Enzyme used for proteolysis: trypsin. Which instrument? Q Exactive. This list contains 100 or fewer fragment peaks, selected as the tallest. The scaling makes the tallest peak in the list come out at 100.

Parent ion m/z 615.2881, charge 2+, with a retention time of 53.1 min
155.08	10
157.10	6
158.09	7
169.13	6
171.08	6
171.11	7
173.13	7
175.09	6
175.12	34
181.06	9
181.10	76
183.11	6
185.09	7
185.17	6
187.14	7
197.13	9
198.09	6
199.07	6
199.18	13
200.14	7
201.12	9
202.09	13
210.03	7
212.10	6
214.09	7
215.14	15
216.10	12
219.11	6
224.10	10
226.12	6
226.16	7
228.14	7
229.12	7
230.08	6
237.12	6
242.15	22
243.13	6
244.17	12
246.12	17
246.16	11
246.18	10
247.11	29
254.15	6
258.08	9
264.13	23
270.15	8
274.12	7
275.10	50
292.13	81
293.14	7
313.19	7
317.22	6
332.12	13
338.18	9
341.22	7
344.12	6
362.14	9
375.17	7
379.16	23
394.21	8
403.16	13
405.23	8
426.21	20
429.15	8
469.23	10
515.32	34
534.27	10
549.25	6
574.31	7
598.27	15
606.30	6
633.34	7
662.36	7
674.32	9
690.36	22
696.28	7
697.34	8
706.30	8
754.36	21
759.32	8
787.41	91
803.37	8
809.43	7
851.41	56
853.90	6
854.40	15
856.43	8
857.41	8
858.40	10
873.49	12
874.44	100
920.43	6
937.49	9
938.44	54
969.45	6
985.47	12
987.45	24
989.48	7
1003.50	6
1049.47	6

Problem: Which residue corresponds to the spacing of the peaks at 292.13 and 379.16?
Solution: Subtraction gives 87.03, which matches the residue mass of serine (S) (87.03).

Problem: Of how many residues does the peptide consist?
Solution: 10 residues long.

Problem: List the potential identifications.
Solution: YQSPGVEFM(+15.99)R (prob. 99%)

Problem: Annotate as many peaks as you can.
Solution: 158.09 = y1-17; 175.12 = y1; 254.15 = int. PGV; 264.13 = a2; 274.12 = b2-18; 275.10 = b2-17; 292.13 = b2; 362.14 = b3-17; 379.16 = b3; 394.21 = y7-64^2; 405.23 = y3-64; 426.21 = y7^2; 469.23 = y3; 534.27 = y4-64; 598.27 = y4; 690.36 = y6-64; 697.34 = y5; 754.36 = y6; 787.41 = y7-64; 851.41 = y7; 874.44 = y8-64; 920.43 = y8-18; 938.44 = y8; 1049.47 = y9-17

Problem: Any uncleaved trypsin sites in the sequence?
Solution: None were missed.